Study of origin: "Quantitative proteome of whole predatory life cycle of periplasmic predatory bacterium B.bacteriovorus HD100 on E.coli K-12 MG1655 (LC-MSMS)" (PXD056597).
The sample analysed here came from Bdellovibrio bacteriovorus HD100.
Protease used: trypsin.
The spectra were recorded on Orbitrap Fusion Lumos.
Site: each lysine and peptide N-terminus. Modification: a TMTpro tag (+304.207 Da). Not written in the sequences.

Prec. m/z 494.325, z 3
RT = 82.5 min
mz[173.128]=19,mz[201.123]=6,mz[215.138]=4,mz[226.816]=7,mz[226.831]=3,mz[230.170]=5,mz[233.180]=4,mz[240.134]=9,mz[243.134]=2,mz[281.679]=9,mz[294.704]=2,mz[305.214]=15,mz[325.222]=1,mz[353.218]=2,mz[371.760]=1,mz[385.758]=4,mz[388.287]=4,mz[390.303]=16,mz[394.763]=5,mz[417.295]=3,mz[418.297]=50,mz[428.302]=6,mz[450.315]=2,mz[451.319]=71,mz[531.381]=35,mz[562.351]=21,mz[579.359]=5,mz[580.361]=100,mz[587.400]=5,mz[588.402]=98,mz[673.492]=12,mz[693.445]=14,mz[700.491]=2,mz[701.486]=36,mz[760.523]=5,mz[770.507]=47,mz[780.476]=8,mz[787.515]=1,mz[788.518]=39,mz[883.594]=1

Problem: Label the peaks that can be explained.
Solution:
- internal LS-CO, 173.128
- internal LS, 201.123
- internal IE-CO, 215.138
- internal IE, 243.134
- y2-H2O++, 281.679
- intact tag, 305.214
- a1, 390.303
- b1, 418.297
- y1, 451.319
- b2, 531.381
- y2-H2O, 562.351
- y2, 580.361
- b3, 588.402
- a4, 673.492
- y3, 693.445
- b4, 701.486
- a5, 760.523
- b5-H2O, 770.507
- y4, 780.476
- b5, 788.518
- b6-H2O, 883.594

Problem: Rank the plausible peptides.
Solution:
* ILGLSIEK, near certain